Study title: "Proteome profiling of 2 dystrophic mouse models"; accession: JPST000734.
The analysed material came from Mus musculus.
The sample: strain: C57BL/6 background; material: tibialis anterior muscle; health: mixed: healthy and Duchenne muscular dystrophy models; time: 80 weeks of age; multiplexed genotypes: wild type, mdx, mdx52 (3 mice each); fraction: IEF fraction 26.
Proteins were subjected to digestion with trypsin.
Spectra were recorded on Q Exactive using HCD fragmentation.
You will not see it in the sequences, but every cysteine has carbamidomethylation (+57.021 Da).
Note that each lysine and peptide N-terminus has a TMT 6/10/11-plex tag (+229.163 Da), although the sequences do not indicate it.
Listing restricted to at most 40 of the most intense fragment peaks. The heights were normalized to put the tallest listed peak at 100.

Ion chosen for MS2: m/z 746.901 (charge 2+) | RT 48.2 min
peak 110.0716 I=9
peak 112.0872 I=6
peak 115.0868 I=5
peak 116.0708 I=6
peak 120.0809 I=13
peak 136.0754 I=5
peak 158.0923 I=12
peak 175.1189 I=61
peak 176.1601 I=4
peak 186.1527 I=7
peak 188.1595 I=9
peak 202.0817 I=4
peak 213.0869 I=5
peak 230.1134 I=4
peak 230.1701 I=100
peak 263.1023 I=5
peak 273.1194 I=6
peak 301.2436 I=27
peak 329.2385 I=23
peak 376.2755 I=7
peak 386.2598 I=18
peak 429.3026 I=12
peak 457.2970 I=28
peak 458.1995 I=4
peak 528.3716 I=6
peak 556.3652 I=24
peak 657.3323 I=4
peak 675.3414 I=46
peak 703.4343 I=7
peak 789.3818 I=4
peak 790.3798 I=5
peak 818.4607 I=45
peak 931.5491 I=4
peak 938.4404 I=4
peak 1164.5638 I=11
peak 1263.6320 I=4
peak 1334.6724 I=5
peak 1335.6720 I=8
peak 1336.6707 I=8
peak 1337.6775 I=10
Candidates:
1. VGAVFDISNADR 0.99
Elemental formula: C62[13C]4H106N17[15N]O21
Theoretical neutral mass: 1491.7884 Da
Matched intensity: 81%
Bond coverage: 8 of 11
Organism: Mus musculus
Fragment matches:
imm. R-NH3 112.0872
imm. F 120.0809
y1-NH3+ 158.0923
y1+ 175.1189
internal SN 202.0817
intact tag 230.1701
internal FD 263.1023
y2-NH3+ 273.1194
a1+ 301.2436
b1+ 329.2385
b2+ 386.2598
a3+ 429.3026
b3+ 457.2970
y4-NH3+ 458.1995
a4+ 528.3716
b4+ 556.3652
y6-H2O+ 657.3323
y6+ 675.3414
b5+ 703.4343
b6+ 818.4607
b7+ 931.5491
y11+ 1164.5638